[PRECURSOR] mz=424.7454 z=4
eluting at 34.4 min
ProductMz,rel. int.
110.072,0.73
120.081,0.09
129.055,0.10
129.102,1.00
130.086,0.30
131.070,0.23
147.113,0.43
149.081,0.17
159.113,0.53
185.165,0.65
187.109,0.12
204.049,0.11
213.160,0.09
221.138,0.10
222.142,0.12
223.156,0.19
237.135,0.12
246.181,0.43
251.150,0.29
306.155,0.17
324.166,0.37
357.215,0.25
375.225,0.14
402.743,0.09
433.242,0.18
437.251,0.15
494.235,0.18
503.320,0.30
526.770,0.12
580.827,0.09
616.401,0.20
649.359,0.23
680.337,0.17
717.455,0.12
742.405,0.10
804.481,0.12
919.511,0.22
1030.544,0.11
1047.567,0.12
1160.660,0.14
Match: IVSVHLQDSTLKEVK
Conf.: 0.99
Runners-up: -
Mods: none; Elemental formula: C75H130N20O24; Calculated mass: 1694.9567 Da; Precursor error: -2.5 ppm; Intensity explained: 87%; Protein: Biotin--protein ligase (HLCS, P50747); Taxon: Homo sapiens; Neutral mass: 1694.952 Da; Order not shown by the fragments: I1-V2, S3-V4
Peak identities: {"110.072": "imm. H", "129.102": "y1-18", "130.086": "y1-17", "147.113": "y1", "159.113": "internal VS-28", "185.165": "a2", "187.109": "internal VS", "213.160": "b2", "223.156": "internal HL-28", "237.135": "internal VH", "246.181": "y2", "251.150": "internal HL", "306.155": "internal SVH-18", "324.166": "internal SVH", "357.215": "y3-18", "375.225": "y3", "402.743": "y7(2+)", "433.242": "y11(3+)", "437.251": "internal SVHL", "494.235": "internal HLQD", "503.320": "y4", "580.827": "y10(2+)", "616.401": "y5", "649.359": "y11(2+)", "717.455": "y6", "742.405": "y13(2+)", "804.481": "y7", "919.511": "y8", "1030.544": "y9-17", "1047.567": "y9", "1160.660": "y10"}

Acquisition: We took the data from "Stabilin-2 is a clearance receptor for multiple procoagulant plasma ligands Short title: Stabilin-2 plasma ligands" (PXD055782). Sampled organism(s): Homo sapiens. Sample details: material: cultured cells incubated with human plasma; treatment: human plasma and biotin (TurboID proximity labeling); extract: streptavidin pull-down of biotinylated proteins. Protein cleavage by trypsin. Instrument and fragmentation method: Q Exactive, HCD.